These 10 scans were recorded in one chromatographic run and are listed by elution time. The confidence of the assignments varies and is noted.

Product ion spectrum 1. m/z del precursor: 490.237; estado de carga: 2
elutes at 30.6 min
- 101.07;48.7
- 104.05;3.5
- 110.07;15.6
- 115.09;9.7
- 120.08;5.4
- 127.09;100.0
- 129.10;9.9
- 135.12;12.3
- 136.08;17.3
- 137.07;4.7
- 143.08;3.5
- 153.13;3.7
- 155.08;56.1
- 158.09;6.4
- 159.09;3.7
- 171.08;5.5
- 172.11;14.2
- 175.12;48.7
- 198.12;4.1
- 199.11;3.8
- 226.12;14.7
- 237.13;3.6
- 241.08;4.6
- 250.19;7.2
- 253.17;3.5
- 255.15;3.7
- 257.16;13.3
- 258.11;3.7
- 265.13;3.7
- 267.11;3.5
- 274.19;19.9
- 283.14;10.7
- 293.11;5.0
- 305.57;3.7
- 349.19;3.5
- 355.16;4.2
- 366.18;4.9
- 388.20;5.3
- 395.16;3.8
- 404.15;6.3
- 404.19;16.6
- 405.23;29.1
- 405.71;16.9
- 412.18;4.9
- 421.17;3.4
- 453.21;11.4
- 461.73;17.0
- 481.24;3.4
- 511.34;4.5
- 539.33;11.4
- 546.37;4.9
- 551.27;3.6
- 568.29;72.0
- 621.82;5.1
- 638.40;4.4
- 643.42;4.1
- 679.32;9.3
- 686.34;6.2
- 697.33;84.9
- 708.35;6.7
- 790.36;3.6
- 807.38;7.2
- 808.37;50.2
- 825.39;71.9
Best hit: GPQEYMVR
ID confidence: 0.99
Cleavages seen: 7 of 7 | Precursor neutral mass: 978.459 Da | Specificity: one end was not made by the enzyme
Fragment matches:
175.12,y1
274.19,y2
405.23,y3
568.29,y4
697.33,y5
825.39,y6
461.73,y7^2
155.08,b2
283.14,b3
412.18,b4
158.09,y1-17
257.16,y2-17
388.20,y3-17
551.27,y4-17
679.32,y5-18
807.38,y6-18
808.37,y6-17
404.19,y6-18^2
453.21,y7-17^2
137.07,b2-18
265.13,b3-18
395.16,b4-17
127.09,a2
255.15,a3
198.12,internal PQ-28
226.12,internal PQ
258.11,internal QE
293.11,internal EY
355.16,internal PQE
421.17,internal QEY
101.07,Imm-Q
104.05,Imm-M
136.08,Imm-Y

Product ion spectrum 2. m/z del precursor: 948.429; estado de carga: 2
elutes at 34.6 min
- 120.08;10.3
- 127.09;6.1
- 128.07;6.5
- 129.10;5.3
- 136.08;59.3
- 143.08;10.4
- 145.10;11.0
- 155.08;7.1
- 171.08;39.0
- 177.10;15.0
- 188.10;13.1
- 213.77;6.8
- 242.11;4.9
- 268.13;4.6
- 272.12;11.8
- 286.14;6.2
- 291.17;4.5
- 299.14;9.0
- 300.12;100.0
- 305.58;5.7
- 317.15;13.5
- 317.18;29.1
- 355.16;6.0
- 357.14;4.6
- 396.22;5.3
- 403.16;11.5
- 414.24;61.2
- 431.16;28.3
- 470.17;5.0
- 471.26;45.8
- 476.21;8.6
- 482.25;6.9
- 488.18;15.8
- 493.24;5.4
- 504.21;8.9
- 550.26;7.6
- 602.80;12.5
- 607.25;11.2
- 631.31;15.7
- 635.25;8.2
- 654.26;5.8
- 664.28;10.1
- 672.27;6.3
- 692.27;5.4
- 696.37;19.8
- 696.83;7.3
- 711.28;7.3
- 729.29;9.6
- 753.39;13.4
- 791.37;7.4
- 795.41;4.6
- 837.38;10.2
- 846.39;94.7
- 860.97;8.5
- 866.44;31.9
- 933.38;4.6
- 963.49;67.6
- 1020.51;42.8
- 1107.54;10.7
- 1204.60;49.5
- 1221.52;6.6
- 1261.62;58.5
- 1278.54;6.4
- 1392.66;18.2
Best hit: GFP[Oxidation]GEMGPSGPP[Oxidation]GPQGPP[Oxidation]GK
ID confidence: 0.70
Precursor neutral mass: 1894.843 Da
Fragment matches:
317.18,y3
414.24,y4
471.26,y5
696.37,y7
753.39,y8
866.44,y9
963.49,y10
482.25,y10^2
1020.51,y11
1107.54,y12
1204.60,y13
602.80,y13^2
1261.62,y14
631.31,y14^2
1392.66,y15
696.83,y15^2
846.39,y18^2
504.21,b5
635.25,b6
692.27,b7
933.38,b10
129.10,y1-18
396.22,y4-18
837.38,y18-18^2
177.10,a2
476.21,a5
607.25,a6
664.28,a7
127.09,internal GP-28
143.08,internal P[Oxidation]G-28
155.08,internal GP
171.08,internal P[Oxidation]G
242.11,internal GPS
268.13,internal GPP[Oxidation]
299.14,internal GPSG
300.12,internal P[Oxidation]GE
355.16,internal SGPP[Oxidation]
431.16,internal P[Oxidation]GEM
488.18,internal P[Oxidation]GEMG
493.24,internal PP[Oxidation]GPQ
550.26,internal PP[Oxidation]GPQG
120.08,Imm-F

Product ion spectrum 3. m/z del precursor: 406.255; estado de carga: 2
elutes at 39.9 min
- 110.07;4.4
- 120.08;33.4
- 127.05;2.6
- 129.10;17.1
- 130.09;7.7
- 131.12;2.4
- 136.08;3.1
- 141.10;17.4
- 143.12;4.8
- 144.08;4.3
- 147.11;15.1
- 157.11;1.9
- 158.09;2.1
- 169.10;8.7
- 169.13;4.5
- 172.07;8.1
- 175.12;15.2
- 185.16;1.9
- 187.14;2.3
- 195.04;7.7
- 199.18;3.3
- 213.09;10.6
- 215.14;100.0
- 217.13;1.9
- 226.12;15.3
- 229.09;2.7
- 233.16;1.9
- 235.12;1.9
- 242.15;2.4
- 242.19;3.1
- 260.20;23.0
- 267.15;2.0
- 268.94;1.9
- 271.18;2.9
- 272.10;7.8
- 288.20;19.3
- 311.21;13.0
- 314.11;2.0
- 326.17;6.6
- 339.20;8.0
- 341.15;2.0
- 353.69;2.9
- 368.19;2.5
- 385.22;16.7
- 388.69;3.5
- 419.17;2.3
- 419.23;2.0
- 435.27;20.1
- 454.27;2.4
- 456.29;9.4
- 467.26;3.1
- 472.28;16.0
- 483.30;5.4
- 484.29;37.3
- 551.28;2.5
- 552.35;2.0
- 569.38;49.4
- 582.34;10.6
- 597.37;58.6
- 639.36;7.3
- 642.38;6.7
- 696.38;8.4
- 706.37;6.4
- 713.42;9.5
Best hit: unassigned
Precursor neutral mass: 810.495 Da

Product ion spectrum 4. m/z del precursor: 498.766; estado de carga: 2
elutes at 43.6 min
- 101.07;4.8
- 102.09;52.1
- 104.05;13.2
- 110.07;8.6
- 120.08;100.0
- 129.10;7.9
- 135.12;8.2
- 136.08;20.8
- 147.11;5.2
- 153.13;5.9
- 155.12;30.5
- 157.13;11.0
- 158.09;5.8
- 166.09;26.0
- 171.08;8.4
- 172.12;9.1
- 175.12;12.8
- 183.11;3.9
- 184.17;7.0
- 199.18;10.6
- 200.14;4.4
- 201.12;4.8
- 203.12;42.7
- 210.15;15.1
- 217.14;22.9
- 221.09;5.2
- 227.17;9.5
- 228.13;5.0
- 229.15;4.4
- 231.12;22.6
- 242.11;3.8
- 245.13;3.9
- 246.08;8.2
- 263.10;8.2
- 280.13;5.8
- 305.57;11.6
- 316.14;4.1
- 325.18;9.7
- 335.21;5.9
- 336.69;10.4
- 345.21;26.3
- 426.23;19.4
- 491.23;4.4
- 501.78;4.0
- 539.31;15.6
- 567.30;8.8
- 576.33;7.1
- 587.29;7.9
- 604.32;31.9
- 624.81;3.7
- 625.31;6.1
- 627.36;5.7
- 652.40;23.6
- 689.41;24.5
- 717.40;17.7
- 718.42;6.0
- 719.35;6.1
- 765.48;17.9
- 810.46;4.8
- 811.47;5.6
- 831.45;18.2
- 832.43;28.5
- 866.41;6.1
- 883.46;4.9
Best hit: LGRYNLNF
ID confidence: 0.40
Precursor neutral mass: 995.517 Da
Fragment matches:
166.09,y1
280.13,y2
604.32,b5
717.40,b6
831.45,b7
263.10,y2-17
866.41,y7-17
587.29,b5-17
576.33,a5
689.41,a6
491.23,internal GRYN
120.08,Imm-F
136.08,Imm-Y

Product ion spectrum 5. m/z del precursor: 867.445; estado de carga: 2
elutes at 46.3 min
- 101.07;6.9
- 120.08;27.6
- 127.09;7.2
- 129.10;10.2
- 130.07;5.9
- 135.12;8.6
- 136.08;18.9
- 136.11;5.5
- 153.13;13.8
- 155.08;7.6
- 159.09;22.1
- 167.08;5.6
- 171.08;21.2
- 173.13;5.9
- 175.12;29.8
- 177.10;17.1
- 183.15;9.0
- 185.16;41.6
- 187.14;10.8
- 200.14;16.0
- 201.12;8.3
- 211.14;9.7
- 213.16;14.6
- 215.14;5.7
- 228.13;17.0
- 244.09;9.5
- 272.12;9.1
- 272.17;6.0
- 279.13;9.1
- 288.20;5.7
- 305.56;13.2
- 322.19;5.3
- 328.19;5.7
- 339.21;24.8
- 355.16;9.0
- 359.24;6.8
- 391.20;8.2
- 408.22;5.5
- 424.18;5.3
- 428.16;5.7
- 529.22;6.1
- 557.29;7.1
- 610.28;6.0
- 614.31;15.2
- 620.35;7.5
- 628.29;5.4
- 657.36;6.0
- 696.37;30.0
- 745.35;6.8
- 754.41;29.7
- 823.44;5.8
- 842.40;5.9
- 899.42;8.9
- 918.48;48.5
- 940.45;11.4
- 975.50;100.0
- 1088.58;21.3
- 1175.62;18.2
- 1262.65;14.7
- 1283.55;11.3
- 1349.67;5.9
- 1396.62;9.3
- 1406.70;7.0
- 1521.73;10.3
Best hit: LVDGSSSLGPSNFNAIR
ID confidence: 0.99
Cleavages seen: 12 of 16 | Precursor neutral mass: 1732.875 Da | Specificity: one end was not made by the enzyme
Fragment matches:
175.12,y1
288.20,y2
359.24,y3
620.35,y5
918.48,y8
975.50,y9
1088.58,y10
1175.62,y11
1262.65,y12
1349.67,y13
1406.70,y14
1521.73,y15
213.16,b2
328.19,b3
628.29,b7-18
185.16,a2
127.09,internal GP-28
155.08,internal GP
173.13,internal SL-28
201.12,internal SL
272.12,internal VDG
120.08,Imm-F

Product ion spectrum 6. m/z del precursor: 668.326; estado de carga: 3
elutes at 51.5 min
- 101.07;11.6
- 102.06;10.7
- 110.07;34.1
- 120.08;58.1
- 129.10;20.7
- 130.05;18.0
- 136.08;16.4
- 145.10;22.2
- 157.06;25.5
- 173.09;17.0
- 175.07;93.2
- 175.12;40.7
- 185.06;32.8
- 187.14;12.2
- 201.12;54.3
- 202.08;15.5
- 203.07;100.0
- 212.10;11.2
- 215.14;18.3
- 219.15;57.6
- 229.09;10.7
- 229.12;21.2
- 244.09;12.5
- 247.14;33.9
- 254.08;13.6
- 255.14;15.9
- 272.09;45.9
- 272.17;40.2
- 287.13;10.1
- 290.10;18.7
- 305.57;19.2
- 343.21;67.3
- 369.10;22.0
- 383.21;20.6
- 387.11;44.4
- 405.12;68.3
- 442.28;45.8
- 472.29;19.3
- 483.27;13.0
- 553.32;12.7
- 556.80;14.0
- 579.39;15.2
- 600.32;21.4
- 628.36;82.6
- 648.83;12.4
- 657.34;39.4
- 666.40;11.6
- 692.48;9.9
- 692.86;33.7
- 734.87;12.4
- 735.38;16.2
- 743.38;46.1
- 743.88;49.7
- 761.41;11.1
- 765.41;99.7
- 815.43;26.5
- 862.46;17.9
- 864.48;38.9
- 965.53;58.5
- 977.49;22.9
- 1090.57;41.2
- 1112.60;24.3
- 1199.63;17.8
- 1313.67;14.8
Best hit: DSSDITANSFTVHWVAPR
ID confidence: 0.99
Cleavages seen: 16 of 17 | Precursor neutral mass: 2001.956 Da | Specificity: one end was not made by the enzyme
Fragment matches:
175.12,y1
272.17,y2
343.21,y3
442.28,y4
628.36,y5
765.41,y6
383.21,y6^2
864.48,y7
965.53,y8
483.27,y8^2
1112.60,y9
556.80,y9^2
1199.63,y10
600.32,y10^2
1313.67,y11
657.34,y11^2
692.86,y12^2
743.38,y13^2
203.07,b2
290.10,b3
405.12,b4
255.14,y2-17
648.83,y11-17^2
734.87,y13-17^2
185.06,b2-18
272.09,b3-18
387.11,b4-18
175.07,a2
145.10,internal TA-28
173.09,internal TA
187.14,internal IT-28
201.12,internal TV
202.08,internal NS
215.14,internal IT
229.12,internal DI
287.13,internal TAN
110.07,Imm-H
120.08,Imm-F
735.38,y13-17^2 13C
743.88,y13^2 13C

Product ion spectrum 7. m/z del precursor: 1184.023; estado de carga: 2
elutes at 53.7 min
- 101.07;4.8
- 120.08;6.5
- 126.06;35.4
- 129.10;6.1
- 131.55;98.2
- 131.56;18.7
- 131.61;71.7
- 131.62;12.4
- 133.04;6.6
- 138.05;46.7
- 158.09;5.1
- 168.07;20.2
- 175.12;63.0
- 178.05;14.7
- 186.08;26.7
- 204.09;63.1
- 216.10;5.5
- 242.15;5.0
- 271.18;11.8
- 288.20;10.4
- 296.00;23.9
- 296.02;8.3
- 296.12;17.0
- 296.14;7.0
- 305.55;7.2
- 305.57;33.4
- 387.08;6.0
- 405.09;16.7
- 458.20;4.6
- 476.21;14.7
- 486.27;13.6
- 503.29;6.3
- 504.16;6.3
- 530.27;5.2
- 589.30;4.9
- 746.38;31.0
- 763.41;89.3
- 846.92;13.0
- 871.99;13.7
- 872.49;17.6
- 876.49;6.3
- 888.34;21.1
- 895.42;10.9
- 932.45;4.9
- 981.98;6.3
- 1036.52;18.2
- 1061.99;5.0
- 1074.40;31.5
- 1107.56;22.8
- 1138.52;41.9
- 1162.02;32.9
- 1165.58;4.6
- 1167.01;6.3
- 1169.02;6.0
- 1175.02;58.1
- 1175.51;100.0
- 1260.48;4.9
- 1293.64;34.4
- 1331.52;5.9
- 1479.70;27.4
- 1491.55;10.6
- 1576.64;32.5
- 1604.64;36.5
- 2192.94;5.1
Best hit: C[Pyro-carbamidomethyl]TC[Carbamidomethyl]VGNGRGEWAC[Carbamidomethyl]IPYSQLR
ID confidence: 0.75
Precursor neutral mass: 2366.031 Da
Fragment matches:
175.12,y1
288.20,y2
503.29,y4
763.41,y6
876.49,y7
1036.52,y8
1107.56,y9
1293.64,y10
1479.70,y12
846.92,y14^2
932.45,y16^2
981.98,y17^2
1061.99,y18^2
405.09,b3
504.16,b4
888.34,b8
1074.40,b10
1260.48,b11
1331.52,b12
1491.55,b13
1604.64,b14
2192.94,b19
158.09,y1-17
271.18,y2-17
486.27,y4-17
746.38,y6-17
895.42,y15-17^2
387.08,b3-18
1576.64,a14
1175.02,parent-18^2
1175.51,parent-17^2
216.10,internal SQ
242.15,internal QL
476.21,internal PYSQ
589.30,internal PYSQL
101.07,Imm-Q
133.04,Imm-C(cam)

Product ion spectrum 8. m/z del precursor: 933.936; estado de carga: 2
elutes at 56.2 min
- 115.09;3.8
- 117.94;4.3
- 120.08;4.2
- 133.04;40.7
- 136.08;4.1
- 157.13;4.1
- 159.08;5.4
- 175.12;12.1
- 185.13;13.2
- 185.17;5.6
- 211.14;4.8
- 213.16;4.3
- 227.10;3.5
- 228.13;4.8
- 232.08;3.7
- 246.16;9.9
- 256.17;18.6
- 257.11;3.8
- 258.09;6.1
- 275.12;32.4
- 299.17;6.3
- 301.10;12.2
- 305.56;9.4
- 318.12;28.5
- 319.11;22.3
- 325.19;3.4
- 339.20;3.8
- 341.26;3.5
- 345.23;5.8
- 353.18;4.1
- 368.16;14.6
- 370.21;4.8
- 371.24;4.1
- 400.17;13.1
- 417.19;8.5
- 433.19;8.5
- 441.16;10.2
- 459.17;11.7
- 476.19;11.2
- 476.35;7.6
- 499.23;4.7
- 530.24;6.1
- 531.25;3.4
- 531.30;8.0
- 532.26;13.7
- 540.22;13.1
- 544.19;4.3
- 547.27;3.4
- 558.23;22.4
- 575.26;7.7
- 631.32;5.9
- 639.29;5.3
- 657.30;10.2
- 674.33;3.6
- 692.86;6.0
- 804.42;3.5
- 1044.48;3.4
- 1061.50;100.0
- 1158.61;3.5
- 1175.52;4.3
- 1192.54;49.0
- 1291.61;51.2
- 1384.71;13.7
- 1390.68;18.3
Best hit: SAC[Carbamidomethyl]RVVMPC[Carbamidomethyl]SWWVAR with an M+2 precursor
ID confidence: 0.90
Cleavages seen: 11 of 14 | Precursor neutral mass: 1865.857 Da (M+2 peak)
Fragment matches:
175.12,y1
246.16,y2
345.23,y3
531.30,y4
804.42,y6
1061.50,y8
531.25,y8^2
1192.54,y9
1291.61,y10
1390.68,y11
159.08,b2
319.11,b3
1044.48,y8-17
1175.52,y9-17
301.10,b3-18
232.08,internal AC[Carbamidomethyl]
258.09,internal PC[Carbamidomethyl]
133.04,Imm-C(cam)

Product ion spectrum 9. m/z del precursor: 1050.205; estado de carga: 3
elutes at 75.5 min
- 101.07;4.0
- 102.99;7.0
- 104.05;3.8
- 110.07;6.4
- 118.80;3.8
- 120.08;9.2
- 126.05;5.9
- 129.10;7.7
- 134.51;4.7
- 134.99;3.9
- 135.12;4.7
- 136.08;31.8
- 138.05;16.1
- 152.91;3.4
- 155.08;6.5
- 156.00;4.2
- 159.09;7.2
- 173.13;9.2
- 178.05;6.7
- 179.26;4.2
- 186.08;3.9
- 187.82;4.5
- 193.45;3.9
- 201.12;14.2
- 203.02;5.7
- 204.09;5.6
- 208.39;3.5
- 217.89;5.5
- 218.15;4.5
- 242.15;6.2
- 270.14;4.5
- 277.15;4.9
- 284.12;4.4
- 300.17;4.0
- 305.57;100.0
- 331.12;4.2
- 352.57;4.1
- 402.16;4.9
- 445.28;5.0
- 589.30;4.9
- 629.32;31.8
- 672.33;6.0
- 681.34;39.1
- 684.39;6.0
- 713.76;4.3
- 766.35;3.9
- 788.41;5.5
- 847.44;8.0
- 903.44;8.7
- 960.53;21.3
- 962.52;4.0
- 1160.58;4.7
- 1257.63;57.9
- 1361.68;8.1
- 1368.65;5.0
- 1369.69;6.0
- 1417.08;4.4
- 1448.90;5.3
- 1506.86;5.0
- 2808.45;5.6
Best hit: DLRWLYLSENALSSLQPGSLDDVENLAK with an M+2 precursor
ID confidence: 0.85
Cleavages seen: 10 of 27 | Precursor neutral mass: 3147.593 Da (M+2 peak)
Fragment matches:
218.15,y2
445.28,y4
788.41,y7
903.44,y8
1160.58,y11
1257.63,y12
629.32,y12^2
684.39,b5
847.44,b6
960.53,b7
1361.68,b11
681.34,b11^2
129.10,y1-18
1368.65,y13-17
672.33,b11-18^2
201.12,a2
155.08,internal PG
242.15,internal LQ
277.15,internal LY
300.17,internal WL
331.12,internal SEN
402.16,internal SENA
101.07,Imm-Q
136.08,Imm-Y
159.09,Imm-W

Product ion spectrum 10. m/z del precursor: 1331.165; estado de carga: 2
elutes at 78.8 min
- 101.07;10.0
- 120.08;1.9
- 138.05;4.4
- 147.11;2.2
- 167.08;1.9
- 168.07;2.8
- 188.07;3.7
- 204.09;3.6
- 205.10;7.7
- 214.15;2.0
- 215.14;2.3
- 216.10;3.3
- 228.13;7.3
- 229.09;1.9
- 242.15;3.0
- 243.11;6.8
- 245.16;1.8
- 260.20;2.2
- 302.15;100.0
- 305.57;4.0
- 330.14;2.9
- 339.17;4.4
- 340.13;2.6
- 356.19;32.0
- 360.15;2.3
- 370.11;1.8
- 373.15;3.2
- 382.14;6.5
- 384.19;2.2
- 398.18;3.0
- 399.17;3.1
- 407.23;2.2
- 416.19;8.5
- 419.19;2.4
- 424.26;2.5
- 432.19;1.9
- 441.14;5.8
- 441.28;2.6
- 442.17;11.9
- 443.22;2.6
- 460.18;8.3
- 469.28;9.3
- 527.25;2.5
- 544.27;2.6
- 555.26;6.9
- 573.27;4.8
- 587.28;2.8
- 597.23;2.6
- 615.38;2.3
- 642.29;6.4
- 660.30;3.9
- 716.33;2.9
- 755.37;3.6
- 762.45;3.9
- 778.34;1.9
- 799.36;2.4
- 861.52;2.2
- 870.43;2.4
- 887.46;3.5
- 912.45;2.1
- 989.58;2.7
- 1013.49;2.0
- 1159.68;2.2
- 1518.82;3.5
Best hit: LNQLPSSFPFDNLETLTLTNNPW
ID confidence: 0.90
Cleavages seen: 7 of 22 | Precursor neutral mass: 2660.315 Da | Specificity: one end was not made by the enzyme
Fragment matches:
205.10,y1
302.15,y2
416.19,y3
228.13,b2
356.19,b3
469.28,b4
887.46,b8
398.18,y3-18
399.17,y3-17
339.17,b3-17
870.43,b8-17
441.28,a4
214.15,internal QL-28
215.14,internal TL
216.10,internal TN
229.09,internal NN
242.15,internal QL
243.11,internal NQ
330.14,internal TNN
360.15,internal PFD
419.19,internal PSSF
443.22,internal LTNN
587.28,internal PFDNL
716.33,internal PFDNLE
101.07,Imm-Q
120.08,Imm-F

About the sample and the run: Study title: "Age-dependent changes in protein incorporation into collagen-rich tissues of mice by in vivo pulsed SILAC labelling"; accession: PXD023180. This one is from Mus musculus. Conditions of this sample: treatment: pulsed SILAC heavy lysine diet. Proteins were digested with trypsin. Ion dissociation was performed by HCD.